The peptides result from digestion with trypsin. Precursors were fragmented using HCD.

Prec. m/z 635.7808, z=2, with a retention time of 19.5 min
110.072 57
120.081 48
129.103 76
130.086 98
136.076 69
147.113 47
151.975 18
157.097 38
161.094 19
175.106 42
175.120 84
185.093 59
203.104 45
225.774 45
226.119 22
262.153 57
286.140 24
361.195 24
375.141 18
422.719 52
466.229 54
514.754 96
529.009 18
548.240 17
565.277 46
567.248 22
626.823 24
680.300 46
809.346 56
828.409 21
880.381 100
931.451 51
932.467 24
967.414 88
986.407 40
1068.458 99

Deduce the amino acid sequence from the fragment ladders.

Charge 2+ and m/z 635.7808 put the neutral mass of the precursor at 1269.547 Da.

y series | from C-terminus | start H2O + H+ (19.018):
y1 175.120: +156.102 = R
y 565.277: +390.157 = an unread stretch
y 680.300: +115.023 = D
y 809.346: +129.046 = E
y 880.381: +71.035 = A
y 1068.458: +188.077 = a gap that may be G + M, or S + T (this step gives no order)
MH+ exceeds the last y ion by 202.10, corresponding to a gap that may be A + M, or C + V, or T + T (this step gives no order)

In the b series, reading runs from the N-terminus and begins at a proton (1.007):
b2 203.104: +202.097 = a gap that may be A + M, or C + V, or T + T (this step gives no order)
b 967.414: +764.310 = an unread stretch
Interval from the last b ion to the full peptide (MH+ less H2O): 285.13 = a gap that may be E + R, or V + W (this step gives no order)

Given the precursor mass, the b ion at 967.414 and the y ion at 565.277 break bonds that are 261.13 apart: a gap that may be F + N (this step gives no order)
Given the precursor mass, the b ion at 967.414 and the y ion at 175.120 break bonds that are 129.03 apart: E

Together the steps give [202.097][188.077]AED[261.13]ER, with each open stretch written as its mass.

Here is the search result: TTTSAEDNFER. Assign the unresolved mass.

TT weighs 202.095, for the gap of 202.097.
TS weighs 188.080, for the gap of 188.077.
NF weighs 261.111, for the gap of 261.13.
Calculated mass 1269.547 Da; observed 1269.547 Da.

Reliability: confident
Assigned peaks: 120.08 (imm. F), 175.11 (a2), 175.12 (y1), 185.09 (b2-H2O), 203.10 (b2), 286.14 (b3-H2O), 548.24 (y4-NH3), 565.28 (y4), 680.30 (y5), 809.35 (y6), 880.38 (y7), 967.41 (b9), 1068.46 (y9)